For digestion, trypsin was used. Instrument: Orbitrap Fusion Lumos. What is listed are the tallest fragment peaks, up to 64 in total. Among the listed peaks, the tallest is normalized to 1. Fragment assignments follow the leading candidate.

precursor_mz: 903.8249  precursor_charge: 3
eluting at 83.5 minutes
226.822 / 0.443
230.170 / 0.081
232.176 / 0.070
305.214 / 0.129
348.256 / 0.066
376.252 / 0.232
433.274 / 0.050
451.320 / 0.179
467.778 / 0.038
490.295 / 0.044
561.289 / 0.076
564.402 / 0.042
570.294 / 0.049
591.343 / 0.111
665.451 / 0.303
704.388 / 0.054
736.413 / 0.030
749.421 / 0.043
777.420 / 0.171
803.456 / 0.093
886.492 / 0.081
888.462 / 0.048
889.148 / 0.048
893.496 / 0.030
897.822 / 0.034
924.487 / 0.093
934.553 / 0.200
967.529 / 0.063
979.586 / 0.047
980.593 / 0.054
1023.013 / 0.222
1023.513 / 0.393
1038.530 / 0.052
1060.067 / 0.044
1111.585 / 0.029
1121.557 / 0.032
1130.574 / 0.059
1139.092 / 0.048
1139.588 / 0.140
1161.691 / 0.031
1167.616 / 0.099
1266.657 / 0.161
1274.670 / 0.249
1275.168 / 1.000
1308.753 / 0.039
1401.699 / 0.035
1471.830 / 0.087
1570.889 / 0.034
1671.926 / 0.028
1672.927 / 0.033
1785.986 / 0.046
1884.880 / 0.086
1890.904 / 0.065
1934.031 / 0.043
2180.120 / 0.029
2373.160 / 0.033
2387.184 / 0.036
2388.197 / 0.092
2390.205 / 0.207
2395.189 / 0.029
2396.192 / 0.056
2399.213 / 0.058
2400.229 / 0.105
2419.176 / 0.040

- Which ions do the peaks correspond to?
  m/z 451.320: y1
m/z 564.402: y2
m/z 665.451: y3
m/z 934.553: y6
m/z 467.778: y6++
m/z 1161.691: y8
m/z 1308.753: y9
m/z 1471.830: y10
m/z 736.413: y10++
m/z 1570.889: y11
m/z 1671.926: y12
m/z 1785.986: y13
m/z 893.496: y13++
m/z 1060.067: y15++
m/z 1139.092: y17++
m/z 1167.616: y18++
m/z 376.252: b1
m/z 433.274: b2
m/z 490.295: b3
m/z 591.343: b4
m/z 777.420: b5
m/z 924.487: b6
m/z 1038.530: b7
m/z 1139.588: b8
m/z 1401.699: b10
m/z 888.462: b13++
m/z 1023.013: b16++
m/z 1130.574: y17-NH3++
m/z 1121.557: b8-H2O
m/z 348.256: a1
m/z 749.421: a5
m/z 1111.585: a8
m/z 897.822: parent-H2O+++
m/z 305.214: cleaved tag
m/z 1023.513: b16++ 13C
m/z 1672.927: y12 13C

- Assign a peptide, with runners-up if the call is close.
  1. [TMTpro]-AGGTWFNTVYFARPGDTLK[TMTpro]	firm, 99%

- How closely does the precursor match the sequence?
  Using the theoretical m/z of 903.8263, one obtains an error of -1.6 ppm.

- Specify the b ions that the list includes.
  b1, b2, b3, b4, b5, b6, b7, b8, b10, b13 and b16.

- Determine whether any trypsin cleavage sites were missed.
  There are none.

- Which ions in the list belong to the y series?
  y1, y2, y3, y6, y8, y9, y10, y11, y12, y13, y15, y17 and y18.